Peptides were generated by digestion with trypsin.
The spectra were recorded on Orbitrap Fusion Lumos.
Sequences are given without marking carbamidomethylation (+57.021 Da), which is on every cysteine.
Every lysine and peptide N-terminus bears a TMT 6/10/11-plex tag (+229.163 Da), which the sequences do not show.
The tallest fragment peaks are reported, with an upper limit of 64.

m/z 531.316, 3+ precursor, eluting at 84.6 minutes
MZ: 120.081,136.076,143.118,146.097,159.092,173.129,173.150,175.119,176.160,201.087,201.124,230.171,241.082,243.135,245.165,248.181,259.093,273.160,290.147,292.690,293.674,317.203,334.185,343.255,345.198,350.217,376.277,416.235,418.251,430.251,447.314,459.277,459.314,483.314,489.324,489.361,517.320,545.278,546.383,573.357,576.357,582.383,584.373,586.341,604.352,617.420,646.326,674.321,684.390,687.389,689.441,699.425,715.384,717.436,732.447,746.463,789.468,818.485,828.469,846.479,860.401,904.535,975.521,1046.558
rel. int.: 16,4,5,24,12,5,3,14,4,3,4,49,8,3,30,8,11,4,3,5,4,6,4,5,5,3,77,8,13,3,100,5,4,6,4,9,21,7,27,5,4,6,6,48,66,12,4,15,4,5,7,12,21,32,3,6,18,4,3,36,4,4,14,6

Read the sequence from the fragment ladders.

Precursor m/z 531.316 at 3+ works out to 1590.926 Da neutral mass.

From a start of water plus a proton (19.018), the y ions read from the C-terminal end:
y1 376.277: +357.259 = K(+229.16)
y2 447.314: +71.037 = A
y3 546.383: +99.069 = V
y4 617.420: +71.037 = A
y5 746.463: +129.043 = E
Step from the final y ion to the whole peptide (MH+): 845.47 = a gap (residues unknown)

Reading the b ions from the N-terminus, with a proton (1.007) as the start:
b1 317.203: +316.196 = S with the terminal +229.16
b2 418.251: +101.048 = T
b3 517.320: +99.069 = V
b4 604.352: +87.032 = S
b5 717.436: +113.084 = L/I
b6 846.479: +129.043 = E
b7 975.521: +129.042 = E
b8 1046.558: +71.037 = A
Remainder from the last b ion to MH+ minus water: 527.36 = a gap (residues unknown)

Match: STVSIEEAVAK, calculated mass 1590.923 Da. These steps cannot tell L from I.

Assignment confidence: 99%
Explained peaks:
173.129  internal TV-CO
201.087  internal EA
201.124  internal TV
230.171  cleaved tag
241.082  internal EE-H2O
243.135  internal IE
259.093  internal EE
317.203  b1
376.277  y1
418.251  b2
447.314  y2
489.324  a3
517.320  b3
546.383  y3
576.357  a4
586.341  b4-H2O
604.352  b4
617.420  y4
689.441  a5
699.425  b5-H2O
717.436  b5
746.463  y5
818.485  a6
828.469  b6-H2O
846.479  b6
975.521  b7
1046.558  b8